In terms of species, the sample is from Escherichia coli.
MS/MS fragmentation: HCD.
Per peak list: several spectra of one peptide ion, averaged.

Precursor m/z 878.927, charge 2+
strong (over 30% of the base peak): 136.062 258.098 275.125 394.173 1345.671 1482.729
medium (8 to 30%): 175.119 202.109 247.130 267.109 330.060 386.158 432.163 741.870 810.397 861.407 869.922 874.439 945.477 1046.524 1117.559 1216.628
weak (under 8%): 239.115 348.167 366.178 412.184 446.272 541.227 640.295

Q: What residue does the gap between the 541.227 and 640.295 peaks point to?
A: A difference of 99.068 is observed; it matches valine (V), residue mass 99.068.

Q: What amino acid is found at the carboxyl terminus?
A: R, arginine.

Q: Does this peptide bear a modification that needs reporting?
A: Modifications to report: none.

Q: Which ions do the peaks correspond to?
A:
175.119: y1 +R
446.272: y4 +VAT
874.439: y8
945.477: y9 +A
1046.524: y10 +T
1117.559: y11 +A
1216.628: y12 +V
1345.671: y13 +E
1482.729: y14 +H
741.870: y14²⁺
810.397: y15²⁺ +H
275.125: b2 +HH
412.184: b3 +H
541.227: b4 +E
640.295: b5 +V
394.173: b3-H2O
247.130: a2
869.922: prec-H2O²⁺
239.115: int HE-CO
267.109: int HE
348.167: int HEV-H2O
366.178: int HEV

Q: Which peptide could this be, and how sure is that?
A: HHHEVATAGQNEVATR (almost certain, 99%)

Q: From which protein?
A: Glutamine synthetase (glnA, P0A9C5), residues 210 to 225.